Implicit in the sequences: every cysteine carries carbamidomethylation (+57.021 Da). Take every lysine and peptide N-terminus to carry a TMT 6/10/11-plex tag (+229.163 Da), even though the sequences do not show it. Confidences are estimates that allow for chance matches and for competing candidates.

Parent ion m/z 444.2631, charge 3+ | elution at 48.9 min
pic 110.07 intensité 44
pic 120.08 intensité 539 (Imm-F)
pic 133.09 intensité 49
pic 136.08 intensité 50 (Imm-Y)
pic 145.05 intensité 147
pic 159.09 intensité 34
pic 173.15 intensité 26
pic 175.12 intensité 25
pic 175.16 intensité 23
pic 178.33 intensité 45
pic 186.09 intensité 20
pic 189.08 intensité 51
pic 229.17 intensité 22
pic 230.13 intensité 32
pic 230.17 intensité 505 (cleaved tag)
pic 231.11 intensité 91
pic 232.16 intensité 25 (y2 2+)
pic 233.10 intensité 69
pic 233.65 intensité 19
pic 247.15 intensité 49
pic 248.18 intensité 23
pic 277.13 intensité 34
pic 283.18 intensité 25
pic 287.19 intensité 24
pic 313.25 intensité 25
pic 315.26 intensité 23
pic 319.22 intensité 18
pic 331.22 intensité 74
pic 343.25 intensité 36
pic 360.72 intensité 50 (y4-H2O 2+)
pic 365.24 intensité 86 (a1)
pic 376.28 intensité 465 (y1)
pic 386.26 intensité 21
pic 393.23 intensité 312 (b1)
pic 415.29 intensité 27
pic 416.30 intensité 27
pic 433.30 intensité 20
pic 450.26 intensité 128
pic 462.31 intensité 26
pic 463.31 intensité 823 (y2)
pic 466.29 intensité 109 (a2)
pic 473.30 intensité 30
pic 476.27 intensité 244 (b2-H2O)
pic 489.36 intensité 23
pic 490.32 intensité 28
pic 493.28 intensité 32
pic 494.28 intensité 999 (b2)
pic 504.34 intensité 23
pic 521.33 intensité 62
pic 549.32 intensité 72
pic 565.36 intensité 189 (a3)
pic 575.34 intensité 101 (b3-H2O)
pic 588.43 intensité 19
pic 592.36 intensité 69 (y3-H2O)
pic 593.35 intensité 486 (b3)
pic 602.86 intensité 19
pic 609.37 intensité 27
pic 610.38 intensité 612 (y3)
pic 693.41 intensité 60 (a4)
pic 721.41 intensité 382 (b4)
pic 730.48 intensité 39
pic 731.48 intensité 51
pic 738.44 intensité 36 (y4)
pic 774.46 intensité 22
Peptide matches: {"YTVQFSK": "very high, 98%"}
Formula: C57[13C]8H101N11[15N]2O16
Theoretical neutral mass: 1329.7698 Da
Explained intensity: 78%
Bond coverage: 6 of 6
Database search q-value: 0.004
Protein match: Cell division cycle and apoptosis regulator protein 1 (CCAR1, Q8IX12)
Residues: 362-368
Measured neutral mass: 1329.767 Da

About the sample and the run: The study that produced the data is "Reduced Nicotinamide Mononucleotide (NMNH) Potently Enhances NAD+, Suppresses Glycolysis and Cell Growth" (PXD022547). Sampled organism(s): Homo sapiens. The sample: material: cultured cells. Protease: trypsin. Run on Orbitrap Fusion Lumos, fragmented with HCD.